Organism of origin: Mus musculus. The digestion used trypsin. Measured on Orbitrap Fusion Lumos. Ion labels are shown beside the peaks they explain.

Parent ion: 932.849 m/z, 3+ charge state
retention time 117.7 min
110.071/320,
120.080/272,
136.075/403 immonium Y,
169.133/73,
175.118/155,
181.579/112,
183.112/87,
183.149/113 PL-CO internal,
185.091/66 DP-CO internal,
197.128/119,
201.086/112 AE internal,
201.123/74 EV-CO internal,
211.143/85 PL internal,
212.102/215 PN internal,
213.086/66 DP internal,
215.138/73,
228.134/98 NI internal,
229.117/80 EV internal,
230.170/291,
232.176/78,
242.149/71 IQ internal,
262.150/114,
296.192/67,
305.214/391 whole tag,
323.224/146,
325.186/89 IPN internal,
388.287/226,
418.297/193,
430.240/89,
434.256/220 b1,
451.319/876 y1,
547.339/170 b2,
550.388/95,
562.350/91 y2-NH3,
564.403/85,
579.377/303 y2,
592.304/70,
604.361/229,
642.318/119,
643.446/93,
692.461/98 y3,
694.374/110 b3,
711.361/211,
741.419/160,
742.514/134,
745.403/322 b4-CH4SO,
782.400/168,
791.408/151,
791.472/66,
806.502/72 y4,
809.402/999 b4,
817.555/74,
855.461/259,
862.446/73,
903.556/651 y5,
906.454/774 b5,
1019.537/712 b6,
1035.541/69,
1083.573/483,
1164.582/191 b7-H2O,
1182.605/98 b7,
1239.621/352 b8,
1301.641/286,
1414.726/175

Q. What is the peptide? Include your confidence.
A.
1. [+304.2071]-EIM[+15.9949]DPLYGIAEVEIPNIQK[+304.2071] 0.99

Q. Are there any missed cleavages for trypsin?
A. There are none.

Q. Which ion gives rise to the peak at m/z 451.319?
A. The annotation at m/z 451.319 is y1, which stands for the last residue (K), charge 1+.

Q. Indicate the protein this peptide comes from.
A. Rho GTPase-activating protein 17 (Arhgap17, Q3UIA2), residues 118 to 136.